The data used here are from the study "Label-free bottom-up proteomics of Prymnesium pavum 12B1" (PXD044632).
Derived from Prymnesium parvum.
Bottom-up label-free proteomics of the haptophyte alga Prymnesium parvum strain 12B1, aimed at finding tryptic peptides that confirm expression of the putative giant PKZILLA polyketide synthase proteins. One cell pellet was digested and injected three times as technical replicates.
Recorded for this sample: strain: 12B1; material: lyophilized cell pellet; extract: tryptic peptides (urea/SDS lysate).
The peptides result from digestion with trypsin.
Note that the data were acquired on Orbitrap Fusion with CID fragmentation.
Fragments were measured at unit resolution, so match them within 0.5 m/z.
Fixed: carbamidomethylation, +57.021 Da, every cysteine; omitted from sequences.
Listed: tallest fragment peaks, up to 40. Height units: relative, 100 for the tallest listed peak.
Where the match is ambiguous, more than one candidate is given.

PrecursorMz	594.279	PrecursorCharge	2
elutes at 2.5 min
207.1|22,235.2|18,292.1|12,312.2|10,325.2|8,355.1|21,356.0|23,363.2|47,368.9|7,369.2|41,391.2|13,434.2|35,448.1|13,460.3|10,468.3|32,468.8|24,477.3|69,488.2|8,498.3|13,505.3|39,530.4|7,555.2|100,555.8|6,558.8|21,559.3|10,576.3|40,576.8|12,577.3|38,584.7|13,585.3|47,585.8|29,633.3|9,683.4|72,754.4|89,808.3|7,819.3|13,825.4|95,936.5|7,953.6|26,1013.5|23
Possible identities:
#1 AYQAAQGEGHR - very high, 99%
Calculated mass: 1186.5479 Da; Intensity explained: 73%; Cleavages seen: 10 of 10; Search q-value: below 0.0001; Protein: Glycine cleavage system P protein (AB1Y20_017002, A0AB34I7M3); Location: 596-606; Organism: Prymnesium parvum; Measured neutral mass: 1186.543 Da; Residues whose order the peaks leave open: none
Peak identities: 555.2 y5, 825.4 y8, 754.4 y7, 683.4 y6, 477.3 y9++, 363.2 b3, 585.3 p-H2O++, 369.2 y3, 505.3 b5, 434.2 b4, 953.6 y9, 1013.5 b10, 207.1 a2, 558.8 y10++, 235.2 b2, 498.3 y4, 819.3 b8, 312.2 y2, 633.3 b6, 488.2 b5-NH3, 808.3 y8-NH3, 936.5 y9-NH3, 368.9 y7-H2O++